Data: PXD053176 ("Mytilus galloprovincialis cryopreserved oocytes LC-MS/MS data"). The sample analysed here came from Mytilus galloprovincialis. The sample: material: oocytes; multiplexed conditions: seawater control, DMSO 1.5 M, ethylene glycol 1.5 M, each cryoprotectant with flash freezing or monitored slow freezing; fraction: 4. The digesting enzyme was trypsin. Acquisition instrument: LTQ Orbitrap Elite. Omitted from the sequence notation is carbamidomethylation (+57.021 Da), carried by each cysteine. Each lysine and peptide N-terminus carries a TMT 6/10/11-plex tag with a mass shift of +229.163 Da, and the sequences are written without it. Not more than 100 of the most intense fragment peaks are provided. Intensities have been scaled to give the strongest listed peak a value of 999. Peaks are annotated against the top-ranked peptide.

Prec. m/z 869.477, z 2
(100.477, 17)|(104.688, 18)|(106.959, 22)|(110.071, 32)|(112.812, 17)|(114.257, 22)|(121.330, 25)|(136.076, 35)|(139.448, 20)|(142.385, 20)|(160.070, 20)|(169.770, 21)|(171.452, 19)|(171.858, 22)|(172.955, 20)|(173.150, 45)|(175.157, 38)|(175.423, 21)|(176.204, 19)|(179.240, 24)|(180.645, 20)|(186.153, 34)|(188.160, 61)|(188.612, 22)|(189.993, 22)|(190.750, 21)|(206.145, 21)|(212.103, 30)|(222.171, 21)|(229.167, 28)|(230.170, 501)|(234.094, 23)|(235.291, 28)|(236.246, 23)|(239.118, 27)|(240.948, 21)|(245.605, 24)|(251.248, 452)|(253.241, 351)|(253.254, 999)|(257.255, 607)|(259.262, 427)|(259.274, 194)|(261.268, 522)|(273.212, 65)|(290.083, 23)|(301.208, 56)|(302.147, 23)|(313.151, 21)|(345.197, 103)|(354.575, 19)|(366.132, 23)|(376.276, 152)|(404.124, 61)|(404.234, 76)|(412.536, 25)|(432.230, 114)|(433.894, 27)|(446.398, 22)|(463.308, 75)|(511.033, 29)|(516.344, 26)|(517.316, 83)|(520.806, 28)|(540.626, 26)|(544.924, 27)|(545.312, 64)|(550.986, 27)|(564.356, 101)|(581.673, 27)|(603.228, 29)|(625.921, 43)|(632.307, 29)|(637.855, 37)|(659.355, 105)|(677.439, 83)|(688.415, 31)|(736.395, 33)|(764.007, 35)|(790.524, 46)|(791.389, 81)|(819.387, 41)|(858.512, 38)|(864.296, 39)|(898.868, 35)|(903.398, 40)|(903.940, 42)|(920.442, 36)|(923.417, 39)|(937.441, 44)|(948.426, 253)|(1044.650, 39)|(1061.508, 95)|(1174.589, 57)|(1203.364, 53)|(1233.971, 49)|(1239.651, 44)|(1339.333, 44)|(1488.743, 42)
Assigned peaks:
230.170  cleaved tag
948.426  b6+
376.276  y1+
432.230  b2+
659.355  b4+
345.197  b1+
564.356  y3+
1061.508  b7+
677.439  y4+
517.316  a3+
791.389  a5+
404.234  a2+
463.308  y2+
545.312  b3+
1174.589  b8+
790.524  y5+
819.387  b5+
Peptide candidates: {"DSLNCEIITSK": 0.99}
Explained intensity: 26% | Cleavages seen: 10 of 10 | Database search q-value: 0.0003 | Protein match: Adenylyl cyclase-associated protein (MGAL_10B040903, A0A8B6D2D4) | Observed mass: 1736.939 Da | Residues whose order the peaks leave open: none